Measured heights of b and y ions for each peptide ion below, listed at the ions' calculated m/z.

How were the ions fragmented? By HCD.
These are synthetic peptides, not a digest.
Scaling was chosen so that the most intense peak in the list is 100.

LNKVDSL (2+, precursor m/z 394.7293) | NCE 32
    132.102  81 = y1+
    219.134  42 = y2+
    228.134  19 = b2+
    329.182  5 = b6++
    356.229  9 = b3+
    455.298  14 = b4+
    561.324  71 = y5+
    570.325  10 = b5+
    657.357  40 = b6+
    675.367  100 = y6+

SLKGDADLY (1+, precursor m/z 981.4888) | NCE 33
    201.123  20 = b2+
    295.165  8 = y2+
    329.218  13 = b3+
    386.240  43 = b4+
    501.267  73 = b5+
    572.304  100 = b6+
    687.331  100 = b7+
    781.373  95 = y7+
    800.415  62 = b8+
    894.457  8 = y8+

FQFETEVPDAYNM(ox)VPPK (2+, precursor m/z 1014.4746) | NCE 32
    147.113  3 = y1+
    244.166  20 = y2+
    276.134  87 = b2+
    341.218  100 = y3+
    423.203  18 = b3+
    440.287  5 = y4+
    552.245  11 = b4+
    574.276  3 = y10++
    587.322  3 = y5+
    653.293  4 = b5+
    701.365  5 = y6+
    782.336  7 = b6+
    864.428  5 = y7+
    881.404  3 = b7+
    935.466  10 = y8+
    1050.492  2 = y9+
    1147.545  71 = y10+
    1246.614  11 = y11+
    1375.656  4 = y12+
    1476.704  6 = y13+
    1752.815  2 = y15+

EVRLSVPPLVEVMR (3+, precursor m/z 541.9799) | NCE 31
    175.119  7 = y1+
    229.118  3 = b2+
    306.159  5 = y2+
    317.173  2 = y5++
    342.706  2 = b6++
    391.232  31 = b7++
    405.228  9 = y3+
    422.241  19 = y7++
    439.758  10 = b8++
    470.768  100 = y8++
    496.300  3 = b9++
    534.270  24 = y4+
    545.835  1 = b10++
    563.818  2 = y10++
    585.336  11 = b5+
    633.339  36 = y5+
    684.404  91 = b6+
    746.423  16 = y6+
    781.457  2 = b7+
    843.476  48 = y7+
    940.528  7 = y8+
    991.594  9 = b9+

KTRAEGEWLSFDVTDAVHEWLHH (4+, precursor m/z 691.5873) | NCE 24
    136.078  10 = y3+++
    156.077  42 = y1+
    293.136  4 = y2+
    386.701  7 = b7++
    406.220  4 = y3+
    429.704  9 = y6++
    479.741  33 = b8++
    514.757  8 = y8++
    535.920  4 = y13+++
    536.283  94 = b9++
    564.930  6 = y14+++
    572.270  5 = y9++
    579.799  38 = b10++
    592.299  4 = y4+
    602.625  6 = y15+++
    602.960  5 = b16+++
    622.794  12 = y10++
    653.333  12 = b11++
    664.651  3 = y16+++
    672.328  26 = y11++
    681.669  5 = b18+++
    710.846  12 = b12++
    721.342  6 = y5+
    729.842  38 = y12++
    760.381  6 = b13++
    772.395  10 = b7+
    803.376  37 = y13++
    846.892  100 = y14++
    858.401  7 = y6+
    868.418  6 = b15++
    870.091  9 = b22+++
    879.082  5 = y22+++
    903.434  17 = y15++
    903.936  17 = b16++
    953.471  4 = b17++
    958.474  11 = b8+
    996.474  4 = y16++
    1071.558  5 = b9+
    1236.103  4 = b21++

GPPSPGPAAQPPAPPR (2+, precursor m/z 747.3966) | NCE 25
    155.081  34 = b2+
    252.134  12 = b3+
    339.166  48 = b4+
    369.224  16 = y3+
    436.219  4 = b5+
    493.241  8 = b6+
    501.280  4 = y10++
    537.314  3 = y5+
    578.317  100 = y12++
    621.833  1 = y13++
    634.367  39 = y6+
    661.330  3 = b8+
    670.359  20 = y14++
    718.886  19 = y15++
    732.367  5 = b9+
    762.426  9 = y7+
    833.463  5 = y8+
    860.426  20 = b10+
    1001.553  14 = y10+
    1058.574  10 = y11+
    1125.569  8 = b13+
    1155.627  71 = y12+
    1242.659  12 = y13+
    1339.712  38 = y14+

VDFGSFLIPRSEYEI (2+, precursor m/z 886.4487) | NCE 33
    132.102  2 = y1+
    215.103  10 = b2+
    362.171  2 = b3+
    419.193  2 = b4+
    506.225  3 = b5+
    653.293  4 = b6+
    766.377  5 = b7+
    796.384  3 = y6+
    879.461  1 = b8+
    893.436  100 = y7+
    1006.520  35 = y8+
    1119.604  34 = y9+
    1266.673  20 = y10+
    1348.690  4 = b12+
    1353.705  9 = y11+
    1410.726  14 = y12+
    1511.753  1 = b13+
    1557.795  2 = y13+

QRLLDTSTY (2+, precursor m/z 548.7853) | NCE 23
    182.081  100 = y1+
    283.129  83 = y2+
    285.167  6 = b2+
    364.208  10 = b6++
    370.161  11 = y3+
    398.251  4 = b3+
    407.725  8 = b7++
    458.248  19 = b8++
    471.209  6 = y4+
    511.335  23 = b4+
    586.235  5 = y5+
    626.362  25 = b5+
    727.410  32 = b6+
    812.404  2 = y7+
    814.442  71 = b7+
    915.489  77 = b8+

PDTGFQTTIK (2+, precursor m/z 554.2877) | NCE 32
    147.113  43 = y1+
    213.087  77 = b2+
    260.197  13 = y2+
    314.135  18 = b3+
    361.245  13 = y3+
    371.156  5 = b4+
    448.248  4 = y8++
    462.292  18 = y4+
    590.351  14 = y5+
    646.283  7 = b6+
    737.419  17 = y6+
    747.331  5 = b7+
    794.441  39 = y7+
    895.488  91 = y8+
    1010.515  100 = y9+